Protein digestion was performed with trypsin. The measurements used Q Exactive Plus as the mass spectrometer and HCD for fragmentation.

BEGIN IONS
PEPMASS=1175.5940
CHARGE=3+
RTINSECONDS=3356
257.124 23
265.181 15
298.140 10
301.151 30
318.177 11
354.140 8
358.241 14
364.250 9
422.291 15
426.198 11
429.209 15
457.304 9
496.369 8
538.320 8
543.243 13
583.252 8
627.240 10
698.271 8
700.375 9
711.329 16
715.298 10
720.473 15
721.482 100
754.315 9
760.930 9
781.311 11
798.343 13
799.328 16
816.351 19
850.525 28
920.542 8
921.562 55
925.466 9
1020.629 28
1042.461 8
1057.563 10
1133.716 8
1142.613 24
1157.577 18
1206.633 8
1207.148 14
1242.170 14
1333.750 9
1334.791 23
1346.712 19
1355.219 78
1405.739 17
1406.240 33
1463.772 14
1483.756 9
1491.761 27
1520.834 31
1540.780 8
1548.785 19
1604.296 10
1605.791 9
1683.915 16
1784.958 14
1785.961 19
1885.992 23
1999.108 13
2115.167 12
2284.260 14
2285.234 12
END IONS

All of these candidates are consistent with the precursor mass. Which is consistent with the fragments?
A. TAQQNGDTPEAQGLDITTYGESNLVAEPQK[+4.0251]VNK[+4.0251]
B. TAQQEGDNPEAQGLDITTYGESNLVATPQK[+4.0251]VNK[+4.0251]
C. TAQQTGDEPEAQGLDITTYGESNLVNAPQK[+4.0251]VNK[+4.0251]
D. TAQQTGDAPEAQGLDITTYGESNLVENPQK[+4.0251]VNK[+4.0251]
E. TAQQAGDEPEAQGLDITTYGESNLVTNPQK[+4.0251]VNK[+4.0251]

A, namely TAQQNGDTPEAQGLDITTYGESNLVAEPQK[+4.0251]VNK[+4.0251].

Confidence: 99%
Fragment ions: 265.181 = y2 | 364.250 = y3 | 496.369 = y4 | 721.482 = y6 | 850.525 = y7 | 921.562 = y8 | 1020.629 = y9 | 1133.716 = y10 | 1334.791 = y12 | 1520.834 = y14 | 760.930 = y14(2+) | 1683.915 = y15 | 1784.958 = y16 | 1885.992 = y17 | 1999.108 = y18 | 1057.563 = y19(2+) | 2284.260 = y21 | 1142.613 = y21(2+) | 1206.633 = y22(2+) | 1242.170 = y23(2+) | 1355.219 = y25(2+) | 1405.739 = y26(2+) | 1491.761 = y28(2+) | 1548.785 = y29(2+) | 301.151 = b3 | 429.209 = b4 | 715.298 = b7 | 816.351 = b8 | 1346.712 = y25-17(2+) | 1604.296 = y30-17(2+) | 583.252 = b6-17 | 698.271 = b7-17 | 798.343 = b8-18 | 799.328 = b8-17 | 257.124 = int QQ | 298.140 = int PEA | 358.241 = int PQK[+4.0251] | 426.198 = int PEAQ | 457.304 = int PQK[+4.0251]V | 1406.240 = y26(2+)+i | 1785.961 = y16+i